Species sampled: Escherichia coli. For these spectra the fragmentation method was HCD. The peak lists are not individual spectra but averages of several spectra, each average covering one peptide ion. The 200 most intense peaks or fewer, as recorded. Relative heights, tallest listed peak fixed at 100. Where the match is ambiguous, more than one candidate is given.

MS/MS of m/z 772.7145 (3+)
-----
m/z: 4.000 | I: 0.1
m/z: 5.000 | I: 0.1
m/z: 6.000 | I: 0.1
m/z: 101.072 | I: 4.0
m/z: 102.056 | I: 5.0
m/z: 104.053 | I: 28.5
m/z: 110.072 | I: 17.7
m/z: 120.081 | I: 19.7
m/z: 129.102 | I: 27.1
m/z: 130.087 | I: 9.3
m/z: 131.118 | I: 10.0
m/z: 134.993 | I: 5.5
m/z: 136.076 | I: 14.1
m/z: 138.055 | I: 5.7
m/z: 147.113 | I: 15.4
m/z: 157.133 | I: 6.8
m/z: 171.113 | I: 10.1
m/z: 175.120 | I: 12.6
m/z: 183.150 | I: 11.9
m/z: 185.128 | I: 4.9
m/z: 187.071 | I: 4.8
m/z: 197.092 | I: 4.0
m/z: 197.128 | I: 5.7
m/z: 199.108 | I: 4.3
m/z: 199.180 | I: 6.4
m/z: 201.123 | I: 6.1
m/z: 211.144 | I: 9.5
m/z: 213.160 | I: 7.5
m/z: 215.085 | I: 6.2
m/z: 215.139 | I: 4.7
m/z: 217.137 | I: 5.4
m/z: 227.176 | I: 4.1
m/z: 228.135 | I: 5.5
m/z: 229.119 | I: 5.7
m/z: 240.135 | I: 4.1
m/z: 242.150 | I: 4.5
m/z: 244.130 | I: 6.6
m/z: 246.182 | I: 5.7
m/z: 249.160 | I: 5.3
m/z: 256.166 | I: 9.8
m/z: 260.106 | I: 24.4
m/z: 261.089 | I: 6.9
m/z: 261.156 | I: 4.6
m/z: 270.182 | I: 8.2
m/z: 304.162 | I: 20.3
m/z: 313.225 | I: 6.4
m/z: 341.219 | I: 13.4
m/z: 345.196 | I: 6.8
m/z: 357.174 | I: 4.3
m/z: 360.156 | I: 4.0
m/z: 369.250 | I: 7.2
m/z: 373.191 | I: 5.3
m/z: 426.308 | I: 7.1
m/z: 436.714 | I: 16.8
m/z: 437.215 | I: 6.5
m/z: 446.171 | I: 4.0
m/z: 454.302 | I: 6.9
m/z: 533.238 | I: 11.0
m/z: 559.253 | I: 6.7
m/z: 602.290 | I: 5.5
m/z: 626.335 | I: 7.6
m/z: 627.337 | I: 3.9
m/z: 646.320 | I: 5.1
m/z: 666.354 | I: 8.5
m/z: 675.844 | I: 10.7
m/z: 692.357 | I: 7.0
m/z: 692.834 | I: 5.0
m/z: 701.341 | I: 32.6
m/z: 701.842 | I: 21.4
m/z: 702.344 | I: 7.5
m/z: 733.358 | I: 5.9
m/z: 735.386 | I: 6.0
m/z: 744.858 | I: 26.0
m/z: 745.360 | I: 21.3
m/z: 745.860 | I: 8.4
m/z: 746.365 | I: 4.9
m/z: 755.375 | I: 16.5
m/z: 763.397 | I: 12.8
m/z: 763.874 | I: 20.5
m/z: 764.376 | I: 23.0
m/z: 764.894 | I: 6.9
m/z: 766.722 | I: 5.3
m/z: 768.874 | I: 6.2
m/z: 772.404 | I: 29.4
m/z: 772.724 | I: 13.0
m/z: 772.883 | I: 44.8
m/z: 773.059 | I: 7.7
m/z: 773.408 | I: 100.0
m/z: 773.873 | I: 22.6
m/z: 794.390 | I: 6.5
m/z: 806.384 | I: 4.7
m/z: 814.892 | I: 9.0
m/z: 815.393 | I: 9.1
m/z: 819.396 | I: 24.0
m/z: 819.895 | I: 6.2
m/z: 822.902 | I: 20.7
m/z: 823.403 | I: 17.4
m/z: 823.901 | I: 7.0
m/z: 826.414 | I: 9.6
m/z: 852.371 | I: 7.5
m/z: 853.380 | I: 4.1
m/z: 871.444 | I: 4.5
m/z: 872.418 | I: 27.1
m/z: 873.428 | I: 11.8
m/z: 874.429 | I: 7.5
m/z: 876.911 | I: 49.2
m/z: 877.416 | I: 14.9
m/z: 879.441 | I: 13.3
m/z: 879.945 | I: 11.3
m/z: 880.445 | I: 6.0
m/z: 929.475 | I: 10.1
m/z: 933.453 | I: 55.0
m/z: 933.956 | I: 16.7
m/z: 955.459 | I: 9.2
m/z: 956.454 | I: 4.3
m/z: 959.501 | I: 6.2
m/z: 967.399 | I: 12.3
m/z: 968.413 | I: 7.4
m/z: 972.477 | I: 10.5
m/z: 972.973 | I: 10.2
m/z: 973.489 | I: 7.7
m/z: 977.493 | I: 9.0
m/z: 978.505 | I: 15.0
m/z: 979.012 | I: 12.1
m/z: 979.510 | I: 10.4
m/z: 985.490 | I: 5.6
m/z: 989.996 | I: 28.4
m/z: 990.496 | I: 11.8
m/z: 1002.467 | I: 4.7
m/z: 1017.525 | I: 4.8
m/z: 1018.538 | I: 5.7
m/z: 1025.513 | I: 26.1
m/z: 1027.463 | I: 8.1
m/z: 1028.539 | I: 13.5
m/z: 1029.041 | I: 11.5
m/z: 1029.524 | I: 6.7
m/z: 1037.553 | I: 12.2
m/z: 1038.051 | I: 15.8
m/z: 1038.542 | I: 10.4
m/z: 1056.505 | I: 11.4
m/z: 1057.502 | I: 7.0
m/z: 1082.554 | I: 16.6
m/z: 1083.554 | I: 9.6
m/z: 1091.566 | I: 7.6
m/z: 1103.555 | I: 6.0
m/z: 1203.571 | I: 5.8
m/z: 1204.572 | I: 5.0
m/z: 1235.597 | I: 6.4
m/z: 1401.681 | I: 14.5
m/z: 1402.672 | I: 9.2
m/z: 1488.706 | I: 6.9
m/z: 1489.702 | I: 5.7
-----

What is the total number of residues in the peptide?
22 residues.

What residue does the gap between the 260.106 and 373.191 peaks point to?
Between the peaks lies a gap of 113.085, matching leucine or isoleucine (L/I), for which the residue mass is 113.084.

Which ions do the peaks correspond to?
y12++ (701.341) | imm M (104.053) | y13++ (744.858) | b3 (260.106) | y12++ iso1 (701.842) | y13++ iso1 (745.360) | y15++ (822.902) | imm F (120.081) | imm H (110.072) | y15++ iso1 (823.403) | y6 (755.375) | y12 (1401.681) | y16++ (879.441) | parent+++ (772.724) | y1 (175.120) | y9 (1056.505) | y16++ iso1 (879.945) | y18++ (972.477) | y18++ iso1 (972.973) | y7 (826.414) | y12 iso1 (1402.672) | y8 (955.459) | y13++ iso2 (745.860) | int IGV (270.182) | y18++ iso2 (973.489) | parent+++ iso1 (773.059) | y5 (626.335) | y12++ iso2 (702.344) | y15++ iso2 (823.901) | y9 iso1 (1057.502) | y13 (1488.706) | a4 (345.196) | b6 (559.253) | int GVS (244.130) | y14++ (794.390) | y16++ iso2 (880.445) | y10 (1203.571) | y13 iso1 (1489.702) | y10++ (602.290) | b4 (373.191) | y12-NH3++ (692.834) | imm E (102.056) | y10 iso1 (1204.572) | y13++ iso3 (746.365) | int GEIG (357.174) | y8 iso1 (956.454) | a2 (101.072) | y5 iso1 (627.337)

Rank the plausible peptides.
{"AGMIGEIGVSPTFTEAEHNSLR": "99%"}